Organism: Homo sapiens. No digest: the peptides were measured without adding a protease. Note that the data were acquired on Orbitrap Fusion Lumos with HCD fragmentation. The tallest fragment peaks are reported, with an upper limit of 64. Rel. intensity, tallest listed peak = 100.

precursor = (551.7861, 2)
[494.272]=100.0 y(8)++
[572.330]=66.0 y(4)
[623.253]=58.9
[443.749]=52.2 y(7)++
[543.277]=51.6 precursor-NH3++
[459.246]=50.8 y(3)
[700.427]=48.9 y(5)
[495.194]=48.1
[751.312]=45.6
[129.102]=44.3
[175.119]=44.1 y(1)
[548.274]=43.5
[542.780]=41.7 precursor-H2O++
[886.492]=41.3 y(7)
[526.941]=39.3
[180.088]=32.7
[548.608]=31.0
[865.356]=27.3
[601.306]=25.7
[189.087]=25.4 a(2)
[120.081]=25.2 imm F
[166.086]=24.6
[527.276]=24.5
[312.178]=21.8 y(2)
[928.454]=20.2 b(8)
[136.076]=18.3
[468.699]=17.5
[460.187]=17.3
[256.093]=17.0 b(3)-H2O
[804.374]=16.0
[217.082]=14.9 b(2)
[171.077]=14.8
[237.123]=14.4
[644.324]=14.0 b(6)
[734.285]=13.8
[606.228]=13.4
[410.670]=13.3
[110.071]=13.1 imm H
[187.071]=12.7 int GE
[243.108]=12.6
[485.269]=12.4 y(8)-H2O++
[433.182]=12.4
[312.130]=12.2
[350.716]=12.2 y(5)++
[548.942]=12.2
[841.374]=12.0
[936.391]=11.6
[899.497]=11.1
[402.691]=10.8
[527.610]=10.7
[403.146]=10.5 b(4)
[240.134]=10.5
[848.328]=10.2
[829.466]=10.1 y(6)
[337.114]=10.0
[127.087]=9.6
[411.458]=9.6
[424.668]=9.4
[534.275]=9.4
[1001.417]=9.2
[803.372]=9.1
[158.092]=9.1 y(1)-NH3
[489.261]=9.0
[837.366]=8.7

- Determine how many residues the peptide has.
  Peptide length = 9 residues.

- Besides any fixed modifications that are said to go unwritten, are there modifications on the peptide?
  No, nothing to report.

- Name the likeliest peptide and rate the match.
  DTGEKLFHR
Confidence: very high, 99%